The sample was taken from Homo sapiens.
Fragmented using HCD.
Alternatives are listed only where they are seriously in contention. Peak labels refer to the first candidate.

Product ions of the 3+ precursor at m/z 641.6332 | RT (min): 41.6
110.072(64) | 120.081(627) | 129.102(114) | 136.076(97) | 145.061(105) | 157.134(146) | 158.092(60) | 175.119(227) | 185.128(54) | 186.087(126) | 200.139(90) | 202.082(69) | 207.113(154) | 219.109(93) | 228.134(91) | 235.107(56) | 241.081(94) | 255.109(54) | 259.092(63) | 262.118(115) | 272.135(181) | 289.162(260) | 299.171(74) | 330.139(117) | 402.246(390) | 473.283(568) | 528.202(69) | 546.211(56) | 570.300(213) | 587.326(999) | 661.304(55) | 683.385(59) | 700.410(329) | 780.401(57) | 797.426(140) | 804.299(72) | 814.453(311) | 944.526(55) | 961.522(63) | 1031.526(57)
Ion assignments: 120.08 [imm F], 145.06 [b2], 157.13 [int(AI-28)], 158.09 [y1-17], 175.12 [y1], 185.13 [int(AI)], 186.09 [int(GQ)], 200.14 [int(NL-28)], 202.08 [b3], 207.11 [int(SF-28)], 228.13 [int(NL)], 235.11 [int(SF)], 241.08 [int(EE-18)], 259.09 [int(EE)], 262.12 [int(FN)], 272.14 [y2-17], 289.16 [y2], 299.17 [int(LNA)], 330.14 [b4], 402.25 [y3], 473.28 [y4], 528.20 [b6-18], 546.21 [b6], 570.30 [y5-17], 587.33 [y5], 683.39 [y6-17], 700.41 [y6], 797.43 [y7-17], 804.30 [b8], 814.45 [y7], 961.52 [y8], 1031.53 [y9-17]
Assignment: SGGQSEEEASFNLNAINR
Certainty: very high
Other possibilities: none in contention
PTMs: none | Molecular formula: C78H123N25O32 | Theoretical neutral mass: 1921.8766 Da | Matched intensity: 91% | Protein match: Fructose-bisphosphate aldolase C (ALDOC, P09972) | Position in protein: 272-289 | Taxon: Homo sapiens | Measured neutral mass: 1921.878 Da | Residues whose order the peaks leave open: S1-G2, S5-E6, A9-S10